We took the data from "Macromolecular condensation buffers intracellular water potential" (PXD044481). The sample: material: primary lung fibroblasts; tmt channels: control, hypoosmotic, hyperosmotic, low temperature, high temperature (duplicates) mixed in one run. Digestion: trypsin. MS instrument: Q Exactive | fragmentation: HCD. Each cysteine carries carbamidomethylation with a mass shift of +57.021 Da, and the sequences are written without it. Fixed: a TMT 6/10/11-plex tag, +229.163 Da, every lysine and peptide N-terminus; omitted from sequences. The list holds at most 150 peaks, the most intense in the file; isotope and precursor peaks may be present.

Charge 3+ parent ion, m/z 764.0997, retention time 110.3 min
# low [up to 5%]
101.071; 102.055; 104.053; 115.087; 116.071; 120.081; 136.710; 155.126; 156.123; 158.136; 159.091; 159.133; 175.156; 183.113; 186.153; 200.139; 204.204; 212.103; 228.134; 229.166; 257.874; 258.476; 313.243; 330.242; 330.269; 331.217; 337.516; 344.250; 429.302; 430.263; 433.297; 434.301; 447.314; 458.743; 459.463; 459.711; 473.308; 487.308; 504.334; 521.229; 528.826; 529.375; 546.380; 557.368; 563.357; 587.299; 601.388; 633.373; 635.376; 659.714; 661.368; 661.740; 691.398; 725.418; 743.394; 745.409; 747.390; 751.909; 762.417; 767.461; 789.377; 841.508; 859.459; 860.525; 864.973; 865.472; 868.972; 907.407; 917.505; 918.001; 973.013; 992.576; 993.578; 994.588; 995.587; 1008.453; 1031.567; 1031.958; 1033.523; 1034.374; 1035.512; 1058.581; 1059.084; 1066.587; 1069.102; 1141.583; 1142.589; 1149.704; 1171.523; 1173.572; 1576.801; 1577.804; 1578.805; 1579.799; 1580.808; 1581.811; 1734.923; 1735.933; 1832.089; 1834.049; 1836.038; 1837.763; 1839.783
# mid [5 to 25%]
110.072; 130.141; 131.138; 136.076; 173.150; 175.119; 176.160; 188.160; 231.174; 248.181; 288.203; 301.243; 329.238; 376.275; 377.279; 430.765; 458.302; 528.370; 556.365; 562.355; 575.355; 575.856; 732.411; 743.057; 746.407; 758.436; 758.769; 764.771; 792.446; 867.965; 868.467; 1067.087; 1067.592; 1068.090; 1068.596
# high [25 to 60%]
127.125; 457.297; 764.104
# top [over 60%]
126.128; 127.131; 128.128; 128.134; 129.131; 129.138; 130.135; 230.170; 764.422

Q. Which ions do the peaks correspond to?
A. 376.28 = y1; 562.36 = y2; 691.40 = y3; 792.45 = y4; 1149.70 = y5; 575.36 = y5++; 762.42 = y8++; 1734.92 = y10; 867.97 = y10++; 917.51 = y11++; 329.24 = b1; 457.30 = b2; 556.37 = b3; 767.46 = b5; 1141.58 = b8; 864.97 = b11++; 859.46 = y10-NH3++; 973.01 = y12-NH3++; 301.24 = a1; 429.30 = a2; 528.37 = a3; 101.07 = Imm-Q; 102.06 = Imm-E; 104.05 = Imm-M; 159.09 = Imm-W; 230.17 = intact tag; 126.13 = reporter ion; 127.13 = reporter ion; 127.13 = reporter ion; 128.13 = reporter ion; 128.13 = reporter ion; 129.13 = reporter ion; 129.14 = reporter ion; 130.14 = reporter ion; 130.14 = reporter ion; 131.14 = reporter ion; 231.17 = intact tag 13C; 330.24 = b1 13C; 377.28 = y1 13C; 458.30 = b2 13C; 529.38 = a3 13C; 557.37 = b3 13C; 563.36 = y2 13C; 575.86 = y5++ 13C; 865.47 = b11++ 13C; 868.47 = y10++ 13C; 868.97 = y10++ 13C2; 918.00 = y11++ 13C; 1142.59 = b8 13C; 1735.93 = y10 13C

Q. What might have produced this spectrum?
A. VQVPNMQDKTEWK 0.99

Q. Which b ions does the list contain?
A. b1, b2, b3, b5, b8 and b11.

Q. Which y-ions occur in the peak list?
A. y1, y2, y3, y4, y5, y8, y10 and y11.

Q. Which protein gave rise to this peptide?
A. Splicing factor 3A subunit 1 (Sf3a1, Q8K4Z5), residues 707 to 719.

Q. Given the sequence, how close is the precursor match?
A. Error +0.6 ppm vs. calculated m/z 764.0993.